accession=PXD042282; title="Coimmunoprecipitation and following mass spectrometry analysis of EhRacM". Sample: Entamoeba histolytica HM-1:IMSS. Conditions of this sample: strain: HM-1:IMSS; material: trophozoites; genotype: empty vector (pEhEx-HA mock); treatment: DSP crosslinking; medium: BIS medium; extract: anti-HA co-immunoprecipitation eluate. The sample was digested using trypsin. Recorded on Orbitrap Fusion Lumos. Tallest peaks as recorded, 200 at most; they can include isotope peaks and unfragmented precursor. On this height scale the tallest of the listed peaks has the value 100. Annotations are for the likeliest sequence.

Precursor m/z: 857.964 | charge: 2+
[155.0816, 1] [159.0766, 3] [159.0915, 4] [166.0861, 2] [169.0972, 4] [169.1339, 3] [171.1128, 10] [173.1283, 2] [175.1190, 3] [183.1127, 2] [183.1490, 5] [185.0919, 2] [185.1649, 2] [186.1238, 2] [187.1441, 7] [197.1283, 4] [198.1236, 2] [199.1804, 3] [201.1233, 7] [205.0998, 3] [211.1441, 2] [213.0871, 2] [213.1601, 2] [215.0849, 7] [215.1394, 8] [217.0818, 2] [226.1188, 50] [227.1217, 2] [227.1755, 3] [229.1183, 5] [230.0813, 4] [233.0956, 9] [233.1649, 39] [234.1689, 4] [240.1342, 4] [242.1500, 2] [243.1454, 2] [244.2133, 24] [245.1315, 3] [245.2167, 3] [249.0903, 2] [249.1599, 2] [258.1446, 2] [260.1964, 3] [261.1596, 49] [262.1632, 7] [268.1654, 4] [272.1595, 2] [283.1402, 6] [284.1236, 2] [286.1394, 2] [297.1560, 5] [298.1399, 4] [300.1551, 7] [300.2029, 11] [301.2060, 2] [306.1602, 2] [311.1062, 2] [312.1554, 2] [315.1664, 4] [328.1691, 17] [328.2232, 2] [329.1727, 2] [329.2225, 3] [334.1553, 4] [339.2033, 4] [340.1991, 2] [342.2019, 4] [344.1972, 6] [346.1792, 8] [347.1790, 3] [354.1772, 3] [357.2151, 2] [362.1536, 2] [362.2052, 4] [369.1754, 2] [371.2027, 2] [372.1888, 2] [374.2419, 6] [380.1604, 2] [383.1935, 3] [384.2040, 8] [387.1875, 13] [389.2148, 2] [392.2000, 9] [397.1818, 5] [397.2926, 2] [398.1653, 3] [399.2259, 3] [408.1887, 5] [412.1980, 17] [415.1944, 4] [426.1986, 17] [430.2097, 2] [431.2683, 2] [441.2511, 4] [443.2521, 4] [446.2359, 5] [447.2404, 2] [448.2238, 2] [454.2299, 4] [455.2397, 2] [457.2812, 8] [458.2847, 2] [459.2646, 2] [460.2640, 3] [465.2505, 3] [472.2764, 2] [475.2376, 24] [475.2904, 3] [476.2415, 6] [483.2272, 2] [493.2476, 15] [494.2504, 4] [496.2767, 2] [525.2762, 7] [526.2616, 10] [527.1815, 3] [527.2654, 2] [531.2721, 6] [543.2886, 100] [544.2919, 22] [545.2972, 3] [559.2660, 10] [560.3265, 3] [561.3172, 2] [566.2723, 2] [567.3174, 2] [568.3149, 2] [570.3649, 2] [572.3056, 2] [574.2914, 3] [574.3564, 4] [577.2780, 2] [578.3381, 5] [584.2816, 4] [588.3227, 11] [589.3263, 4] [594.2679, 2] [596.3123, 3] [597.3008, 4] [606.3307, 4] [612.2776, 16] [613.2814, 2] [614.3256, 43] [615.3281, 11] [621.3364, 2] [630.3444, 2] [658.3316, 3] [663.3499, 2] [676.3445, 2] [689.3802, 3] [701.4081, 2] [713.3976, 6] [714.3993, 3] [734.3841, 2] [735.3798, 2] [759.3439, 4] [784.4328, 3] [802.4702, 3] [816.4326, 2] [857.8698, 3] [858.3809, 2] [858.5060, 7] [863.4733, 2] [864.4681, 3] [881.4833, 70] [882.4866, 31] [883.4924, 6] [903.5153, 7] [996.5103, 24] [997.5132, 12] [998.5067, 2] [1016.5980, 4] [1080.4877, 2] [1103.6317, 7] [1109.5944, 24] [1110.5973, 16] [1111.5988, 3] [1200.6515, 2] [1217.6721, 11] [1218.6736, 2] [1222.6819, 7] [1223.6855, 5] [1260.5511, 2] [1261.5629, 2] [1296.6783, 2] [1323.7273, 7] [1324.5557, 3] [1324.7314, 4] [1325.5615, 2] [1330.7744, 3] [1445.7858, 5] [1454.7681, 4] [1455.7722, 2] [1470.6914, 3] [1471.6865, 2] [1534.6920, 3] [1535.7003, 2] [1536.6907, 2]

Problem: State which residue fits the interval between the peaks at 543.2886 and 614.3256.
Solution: Observed 71.0370, residue mass 71.0371, matched to alanine (A).

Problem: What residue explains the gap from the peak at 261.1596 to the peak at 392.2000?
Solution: A gap of 131.0404 fits methionine (M), residue mass 131.0405.

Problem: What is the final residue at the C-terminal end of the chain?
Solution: Lysine [K].

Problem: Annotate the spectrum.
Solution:
ion	m/z
y3	389.2148
y4	446.2359
y5	543.2886
y6	614.3256
y7	713.3976
y8	784.4328
y9	881.4833
y10	996.5103
y11	1109.5944
y12	1222.6819
y13	1323.7273
b2	261.1596
b3	392.2000
b4	493.2476
b5	606.3307
b14	1454.7681
y2-H2O	243.1454
y3-H2O	371.2027
y3-NH3	372.1888
y5-NH3	526.2616
y6-NH3	597.3008
y8-NH3^2+	384.2040
b4-H2O	475.2376
b5-H2O	588.3227
b6-H2O	701.4081
b7-H2O	816.4326
a2	233.1649
a4	465.2505
a5	578.3381
internal PG	155.0816
internal PA	169.0972
internal AV	171.1128
internal DP-CO	185.0919
internal TI-CO	187.1441
internal TI-H2O	197.1283
internal IL-CO	199.1804
internal LD-CO	201.1233
internal MT-CO	205.0998
internal DP	213.0871
internal MT-H2O	215.0849
internal TI	215.1394
internal APG	226.1188
internal IL	227.1755
internal LD	229.1183
internal MT	233.0956
internal AVA	242.1500
internal LM	245.1315
internal PAV	268.1654
internal PGQ	283.1402
internal DPA	284.1236
internal LMT-H2O	328.1691
internal TIL	328.2232
internal PAVA	339.2033
internal ILD	342.2019
internal LMT	346.1792
internal APGQ	354.1772
internal DPAV	383.1935
internal PGQN	397.1818
internal TILD	443.2521
internal LMTI	459.2646
internal APG isotope	227.1217
a2 isotope	234.1689
b2 isotope	262.1632
internal LMT-H2O isotope	329.1727
internal LMT isotope	347.1790
y4 isotope	447.2404
b4-H2O isotope	476.2415
b4 isotope	494.2504
y5-NH3 isotope	527.2654
y5 isotope	544.2919
y5 2nd isotope	545.2972
b5-H2O isotope	589.3263
y6 isotope	615.3281
y7 isotope	714.3993
y9 isotope	882.4866
y9 2nd isotope	883.4924
y10 isotope	997.5132
y11 isotope	1110.5973
y11 2nd isotope	1111.5988
y12 isotope	1223.6855
y13 isotope	1324.7314
b14 isotope	1455.7722

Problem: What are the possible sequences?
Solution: FLMTILDPAVAPGQNK
Assignment confidence: 0.99
Could also be: nothing close

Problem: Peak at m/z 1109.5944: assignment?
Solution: Peak at m/z 1109.5944, assigned y11: the last 11 residues (LDPAVAPGQNK), charge 1+.

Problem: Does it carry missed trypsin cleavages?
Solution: Zero missed sites.